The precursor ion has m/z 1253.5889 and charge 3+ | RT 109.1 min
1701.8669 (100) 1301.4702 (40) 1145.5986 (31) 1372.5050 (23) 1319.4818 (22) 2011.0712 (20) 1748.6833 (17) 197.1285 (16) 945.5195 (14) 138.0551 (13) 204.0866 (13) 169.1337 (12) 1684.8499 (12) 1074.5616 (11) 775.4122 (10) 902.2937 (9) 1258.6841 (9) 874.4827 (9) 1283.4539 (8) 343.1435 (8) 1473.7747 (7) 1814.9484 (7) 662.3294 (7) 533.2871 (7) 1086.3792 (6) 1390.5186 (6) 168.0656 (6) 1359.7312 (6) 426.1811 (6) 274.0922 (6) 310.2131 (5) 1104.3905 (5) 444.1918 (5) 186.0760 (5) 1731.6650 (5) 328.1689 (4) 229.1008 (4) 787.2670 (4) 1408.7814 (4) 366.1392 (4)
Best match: C[Carbamidomethyl]PDGGDNADTTNTALNMPVIPMNTIAEAVIEMINR, probability 99%
PTMs: carbamidomethylation on C1
Elemental formula: C155H256N44O56S4
Calculated monoisotopic mass: 3757.7420 Da
Mass error: +0.8 ppm
Intensity explained: 87%
Taxon: Rattus norvegicus
Labelled peaks:
m/z 533.2871: y4
m/z 662.3294: y5
m/z 775.4122: y6
m/z 874.4827: y7
m/z 945.5195: y8
m/z 1074.5616: y9
m/z 1145.5986: y10
m/z 1258.6841: y11
m/z 1359.7312: y12
m/z 1473.7747: y13
m/z 1701.8669: y15
m/z 1814.9484: y16
m/z 2011.0712: y18
m/z 787.2670: b8
m/z 902.2937: b9
m/z 1104.3905: b11
m/z 1319.4818: b13
m/z 1390.5186: b14
m/z 1748.6833: b17
m/z 1684.8499: y15-NH3
m/z 1086.3792: b11-H2O
m/z 1301.4702: b13-H2O
m/z 1372.5050: b14-H2O
m/z 1731.6650: b17-NH3
m/z 169.1337: internal PV-CO
m/z 197.1285: internal PV
m/z 229.1008: internal MP
m/z 310.2131: internal PVI
m/z 328.1689: internal MPV
m/z 343.1435: internal NMP
m/z 444.1918: internal PMNT

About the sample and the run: Sample origin: Rattus norvegicus. Sample conditions: material: hippocampus; time: young adult (8 weeks old at start); tmt mix: ethanol gavage and water gavage rats; fraction: 7. Cleavage enzyme: trypsin. Acquisition instrument: Q Exactive HF.